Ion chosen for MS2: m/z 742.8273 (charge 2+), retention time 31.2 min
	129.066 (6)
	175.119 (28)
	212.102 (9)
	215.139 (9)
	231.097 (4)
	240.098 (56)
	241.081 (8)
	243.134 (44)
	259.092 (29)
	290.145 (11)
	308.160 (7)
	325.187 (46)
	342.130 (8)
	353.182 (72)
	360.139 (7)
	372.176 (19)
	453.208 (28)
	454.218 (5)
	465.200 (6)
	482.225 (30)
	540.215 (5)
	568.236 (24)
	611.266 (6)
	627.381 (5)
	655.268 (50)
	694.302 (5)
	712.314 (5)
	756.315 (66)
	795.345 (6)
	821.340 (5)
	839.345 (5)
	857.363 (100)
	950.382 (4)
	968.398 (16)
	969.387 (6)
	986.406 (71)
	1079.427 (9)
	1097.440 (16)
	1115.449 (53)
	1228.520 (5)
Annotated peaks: 175.119 -> y1 | 215.139 -> internal IE-CO | 231.097 -> internal ET | 240.098 -> b2-NH3 | 241.081 -> internal EE-H2O | 243.134 -> internal IE | 259.092 -> internal EE | 290.145 -> y2 | 342.130 -> internal EET-H2O | 353.182 -> b3-NH3 | 360.139 -> internal EET | 372.176 -> internal IEE | 453.208 -> y3 | 482.225 -> b4-NH3 | 568.236 -> y4 | 611.266 -> b5-NH3 | 655.268 -> y5 | 712.314 -> b6-NH3 | 756.315 -> y6 | 839.345 -> y7-H2O | 857.363 -> y7 | 968.398 -> y8-H2O | 969.387 -> y8-NH3 | 986.406 -> y8 | 1097.440 -> y9-H2O | 1115.449 -> y9
Possible identities:
1. QQIEETTSDYDR (0.99)
Modifications: none | Elemental formula: C60H93N17O27 | Bond coverage: 9 of 11 | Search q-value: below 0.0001 | Measured neutral mass: 1483.640 Da

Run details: Biological source: Paracoccus denitrificans SD1. Digestion protease: trypsin. Acquisition details: instrument Orbitrap Exploris 480, fragmentation HCD.